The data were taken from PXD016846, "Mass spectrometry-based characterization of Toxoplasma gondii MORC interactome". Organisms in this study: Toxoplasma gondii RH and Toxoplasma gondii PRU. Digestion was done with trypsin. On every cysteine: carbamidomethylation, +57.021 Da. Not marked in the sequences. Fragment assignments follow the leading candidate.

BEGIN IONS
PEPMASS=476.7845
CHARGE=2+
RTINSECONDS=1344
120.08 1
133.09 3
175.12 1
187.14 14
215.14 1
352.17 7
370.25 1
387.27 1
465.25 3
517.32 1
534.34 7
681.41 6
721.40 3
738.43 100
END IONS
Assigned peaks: y1 +R 175.12 | y3 +LV 387.27 | y4 +F 534.34 | y5 +F 681.41 | y6 +G 738.43 | b2 +TI 215.14 | y3-17 370.25 | y4-17 517.32 | y6-17 721.40 | a2 187.14 | int(GFF) 352.17 | int(IGFF) 465.25 | imm. F 120.08
Possible identities:
- TIGFFLVR (confidence 99%)
PTMs: none | Molecular formula: C47H73N11O10 | Theoretical neutral mass: 951.5542 Da | Precursor error: +0.3 ppm | Matched intensity: 98% | Source protein: Dynamin-like protein, putative (BN1205_058930, B9Q341) | Measured neutral mass: 951.554 Da | Order not fixed by the main ion series: T1-I2, L6-V7